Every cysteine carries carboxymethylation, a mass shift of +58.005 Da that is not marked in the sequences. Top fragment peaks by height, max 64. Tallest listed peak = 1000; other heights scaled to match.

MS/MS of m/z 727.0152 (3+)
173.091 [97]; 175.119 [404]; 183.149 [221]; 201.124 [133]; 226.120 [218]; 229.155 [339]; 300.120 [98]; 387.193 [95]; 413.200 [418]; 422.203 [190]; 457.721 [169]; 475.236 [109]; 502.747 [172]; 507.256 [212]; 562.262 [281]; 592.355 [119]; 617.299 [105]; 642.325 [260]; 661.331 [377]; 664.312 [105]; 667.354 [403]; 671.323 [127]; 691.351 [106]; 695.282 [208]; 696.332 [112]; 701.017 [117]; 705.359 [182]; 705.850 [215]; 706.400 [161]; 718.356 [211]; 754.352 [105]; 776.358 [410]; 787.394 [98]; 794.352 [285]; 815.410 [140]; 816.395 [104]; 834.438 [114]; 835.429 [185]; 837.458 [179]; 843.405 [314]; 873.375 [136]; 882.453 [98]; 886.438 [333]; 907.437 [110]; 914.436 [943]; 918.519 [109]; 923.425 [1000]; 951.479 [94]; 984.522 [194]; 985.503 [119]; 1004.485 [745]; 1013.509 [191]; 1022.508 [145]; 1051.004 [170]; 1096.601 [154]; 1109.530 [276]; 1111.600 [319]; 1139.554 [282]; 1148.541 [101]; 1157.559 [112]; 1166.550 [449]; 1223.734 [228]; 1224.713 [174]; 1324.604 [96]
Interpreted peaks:
- 173.091: int(TA)
- 175.119: y1
- 413.200: b9-H2O^2+
- 422.203: b9^2+
- 457.721: b10^2+
- 502.747: y9-H2O^2+
- 507.256: b11^2+
- 562.262: y5
- 661.331: y6
- 671.323: b7
- 754.352: b8-H2O
- 776.358: y7
- 815.410: a9
- 843.405: b9
- 886.438: a10
- 914.436: b10
- 923.425: y8
- 1004.485: y9-H2O
- 1013.509: b11
- 1022.508: y9
- 1109.530: y10
- 1139.554: b13-H2O
- 1148.541: y11-H2O
- 1157.559: b13
- 1166.550: y11
Proposed sequence: (fo)-RGTGGVDTAAVGSVFDVSNADR (prob. 0.40); or RGT(fo)GGVDTAAVGSVFDVSNADR (prob. 0.20); or other (prob. 0.40)
Localization is not certain.
Observed mass: 2178.024 Da

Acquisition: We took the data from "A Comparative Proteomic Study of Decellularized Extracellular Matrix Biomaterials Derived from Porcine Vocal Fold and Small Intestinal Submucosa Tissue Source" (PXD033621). Source organism: Sus scrofa. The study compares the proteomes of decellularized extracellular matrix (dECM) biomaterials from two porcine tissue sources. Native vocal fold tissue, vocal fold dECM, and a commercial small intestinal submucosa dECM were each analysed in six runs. Recorded for this sample: material: vocal fold; treatment: decellularized. Cleaved with trypsin. Measurements were performed with Orbitrap Fusion as the instrument.